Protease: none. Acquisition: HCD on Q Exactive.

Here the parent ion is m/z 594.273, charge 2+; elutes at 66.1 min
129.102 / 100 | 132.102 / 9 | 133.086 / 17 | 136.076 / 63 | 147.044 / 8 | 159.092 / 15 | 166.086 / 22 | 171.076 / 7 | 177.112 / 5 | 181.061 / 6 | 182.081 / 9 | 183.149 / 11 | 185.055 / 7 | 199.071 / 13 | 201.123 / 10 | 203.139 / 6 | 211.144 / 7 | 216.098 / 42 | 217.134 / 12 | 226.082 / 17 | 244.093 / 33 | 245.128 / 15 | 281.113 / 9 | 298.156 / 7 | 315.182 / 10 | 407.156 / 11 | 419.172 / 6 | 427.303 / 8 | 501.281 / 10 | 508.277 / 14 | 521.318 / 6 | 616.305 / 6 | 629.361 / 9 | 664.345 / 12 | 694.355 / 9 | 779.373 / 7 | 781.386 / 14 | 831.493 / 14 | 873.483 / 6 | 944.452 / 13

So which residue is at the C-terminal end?
Phenylalanine, symbol F.

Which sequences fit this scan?
NEYSWKVDF - 99%

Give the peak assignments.
* 166.09 = y1
* 281.11 = y2
* 508.28 = y4
* 694.36 = y5
* 781.39 = y6
* 944.45 = y7
* 244.09 = b2
* 407.16 = b3
* 226.08 = b2-H2O
* 216.10 = a2
* 315.18 = int WK
* 501.28 = int SWKV
* 136.08 = imm. Y
* 159.09 = imm. W